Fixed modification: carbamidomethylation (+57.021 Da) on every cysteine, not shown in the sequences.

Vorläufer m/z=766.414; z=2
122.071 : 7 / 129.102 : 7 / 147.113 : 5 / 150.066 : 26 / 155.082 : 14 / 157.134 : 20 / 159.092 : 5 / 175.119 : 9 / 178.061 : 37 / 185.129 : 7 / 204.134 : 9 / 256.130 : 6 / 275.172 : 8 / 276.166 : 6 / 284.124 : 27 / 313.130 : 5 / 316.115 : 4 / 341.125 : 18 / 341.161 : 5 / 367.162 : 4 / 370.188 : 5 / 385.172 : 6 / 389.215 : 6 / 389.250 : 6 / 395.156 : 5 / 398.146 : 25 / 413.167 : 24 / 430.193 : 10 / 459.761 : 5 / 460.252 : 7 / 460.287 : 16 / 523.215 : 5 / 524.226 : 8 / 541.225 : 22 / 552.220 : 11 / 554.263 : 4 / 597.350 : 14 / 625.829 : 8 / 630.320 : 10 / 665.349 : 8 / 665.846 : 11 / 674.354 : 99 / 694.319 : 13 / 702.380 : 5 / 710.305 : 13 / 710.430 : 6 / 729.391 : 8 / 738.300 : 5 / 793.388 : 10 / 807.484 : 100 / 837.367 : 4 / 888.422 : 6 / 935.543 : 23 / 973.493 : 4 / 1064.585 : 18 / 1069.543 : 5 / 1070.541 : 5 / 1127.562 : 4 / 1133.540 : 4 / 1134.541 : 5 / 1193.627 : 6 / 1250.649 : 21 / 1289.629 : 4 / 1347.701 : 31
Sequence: ALPGEQ[Deamidated]QPLHALTR - 0.98
Elemental formula: C67H110N20O21; Explained intensity: 60%; Bonds covered: 12 of 13; From protein: Insulin-like growth factor-binding protein 1 (IGFBP1, P08833); Location: 86-99
Fragment assignments:
y1+ +R: 175.119
y2+ +T: 276.166
y3+ +L: 389.250
y4+ +A: 460.287
y5+ +H: 597.350
y6+ +L: 710.430
y7+ +P: 807.484
y8+ +Q: 935.543
y9+ +Q[Deamidated]: 1064.585
y10+ +E: 1193.627
y11+ +G: 1250.649
y11++: 625.829
y12+ +P: 1347.701
y12++: 674.354
b2+ +AL: 185.129
y8-NH3++: 459.761
y12-H2O++: 665.349
y12-NH3++: 665.846
a2+: 157.134
internal PG: 155.082
internal PGE: 284.124
internal GEQ[Deamidated]: 316.115
internal PGEQ[Deamidated]: 413.167
internal PGEQ[Deamidated]Q: 541.225

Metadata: The sample was prepared from Homo sapiens. The sample: clinical group: histologically normal; time: fetal; material: gut; extract: basic reversed-phase peptide fractionation; method: basic reversed-phase fractionation, LTQ Orbitrap Elite; fraction: 08. The protease here was trypsin. Fragmentation type: HCD.